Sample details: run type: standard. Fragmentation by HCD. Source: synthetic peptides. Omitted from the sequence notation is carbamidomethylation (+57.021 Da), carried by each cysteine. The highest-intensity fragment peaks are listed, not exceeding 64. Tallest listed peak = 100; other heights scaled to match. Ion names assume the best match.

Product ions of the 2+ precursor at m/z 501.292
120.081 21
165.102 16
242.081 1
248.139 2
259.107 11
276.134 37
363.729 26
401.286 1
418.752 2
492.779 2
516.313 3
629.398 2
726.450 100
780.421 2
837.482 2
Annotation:
120.081 → immonium F
248.139 → a(2)
259.107 → b(2)-NH3
276.134 → b(2)
363.729 → y(6)++
401.286 → y(3)
418.752 → y(7)-H2O++
492.779 → parent-NH3++
516.313 → y(4)
629.398 → y(5)
726.450 → y(6)
837.482 → y(7)-NH3
Sequence: FQPIDLIR
ID confidence: 99%
Alternative assignments: -
PTMs: none
Molecular formula: C47H76N12O12
Bonds covered: 4 of 7
Neutral mass: 1000.569 Da